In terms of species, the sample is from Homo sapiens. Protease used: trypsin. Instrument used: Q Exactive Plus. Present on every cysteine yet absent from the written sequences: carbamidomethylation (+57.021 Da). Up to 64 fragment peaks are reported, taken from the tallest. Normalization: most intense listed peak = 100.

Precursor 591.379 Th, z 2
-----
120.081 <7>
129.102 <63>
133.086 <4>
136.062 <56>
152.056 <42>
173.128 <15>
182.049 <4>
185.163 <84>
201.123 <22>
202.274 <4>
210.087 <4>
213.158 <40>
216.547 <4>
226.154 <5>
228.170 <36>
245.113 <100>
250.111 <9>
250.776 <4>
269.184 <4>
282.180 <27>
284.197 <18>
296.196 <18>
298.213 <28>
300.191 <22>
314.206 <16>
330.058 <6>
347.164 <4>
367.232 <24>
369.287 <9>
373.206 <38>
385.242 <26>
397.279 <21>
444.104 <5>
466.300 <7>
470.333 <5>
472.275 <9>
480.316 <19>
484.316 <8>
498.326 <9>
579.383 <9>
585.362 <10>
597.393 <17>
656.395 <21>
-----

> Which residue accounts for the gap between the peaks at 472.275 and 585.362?
The match is leucine or isoleucine (L/I): gap 113.087, residue mass 113.084.

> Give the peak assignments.
y2+: 245.113
y3+: 373.206
y4+: 472.275
y5+: 585.362
y6+: 656.395
y7++: 385.242
b2+: 213.158
b3+: 300.191
b6+: 597.393
b3-H2O+: 282.180
b6-H2O+: 579.383
a2+: 185.163
int LS-CO: 173.128
int LS: 201.123
int KP: 226.154
int VK: 228.170
int ALV: 284.197
int LSL-H2O: 296.196
int LLA: 298.213
int LSL: 314.206
int LALV: 397.279

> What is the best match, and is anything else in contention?
VLSLLALVKPE, secure

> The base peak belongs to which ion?
m/z 245.113, ion y2+, the last 2 residues (PE), charge 1+.

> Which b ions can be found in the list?
b2, b3 and b6.